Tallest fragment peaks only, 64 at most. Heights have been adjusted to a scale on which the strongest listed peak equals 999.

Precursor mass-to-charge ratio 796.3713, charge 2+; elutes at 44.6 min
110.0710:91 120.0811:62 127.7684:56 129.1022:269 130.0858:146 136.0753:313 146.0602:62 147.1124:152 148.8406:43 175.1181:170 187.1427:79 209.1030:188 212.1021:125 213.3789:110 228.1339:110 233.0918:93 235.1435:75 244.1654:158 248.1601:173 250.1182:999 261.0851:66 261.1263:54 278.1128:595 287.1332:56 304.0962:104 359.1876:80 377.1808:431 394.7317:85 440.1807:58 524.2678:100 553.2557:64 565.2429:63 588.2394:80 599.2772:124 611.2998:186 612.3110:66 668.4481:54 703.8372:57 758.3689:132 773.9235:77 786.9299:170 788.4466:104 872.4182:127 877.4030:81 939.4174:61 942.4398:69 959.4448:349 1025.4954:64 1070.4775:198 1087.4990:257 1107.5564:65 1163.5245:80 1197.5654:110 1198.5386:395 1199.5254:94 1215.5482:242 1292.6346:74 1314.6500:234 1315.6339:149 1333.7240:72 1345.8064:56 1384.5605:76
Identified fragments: 147.1124: y1+; 248.1601: y2+; 524.2678: y4+; 611.2998: y5+; 758.3689: y6+; 872.4182: y7+; 959.4448: y8+; 1087.4990: y9+; 278.1128: b2+; 377.1808: b3+; 1215.5482: b10+; 129.1022: y1-H2O+; 130.0858: y1-NH3+; 359.1876: y3-H2O+; 1070.4775: y9-NH3+; 1197.5654: y10-H2O+; 599.2772: y10-H2O++; 261.0851: b2-NH3+; 250.1182: a2+; 228.1339: internal VQ; 120.0811: Imm-F; 136.0753: Imm-Y
Best match: NYVQQSNFSFETK (99%)
Formula: C71H102N18O24 | Theoretical neutral mass: 1590.7314 Da | Share of listed intensity explained: 57% | Cleavages seen: 11 of 12 | Measured neutral mass: 1590.728 Da | Order taken from the database: N1-Y2

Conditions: Source organism: Maribacter sp. MAR_2009_72. Sample details: strain: MAR_2009_72 (DSM 29384); material: cells; medium: HaHa_100V with 0.3 g/L casamino acids; treatment: galactose; dose: 2 g/L; time: harvest at OD600 0.25. Digestion of the proteins employed trypsin. For these measurements the instrument was Q Exactive HF and fragmentation was done by HCD.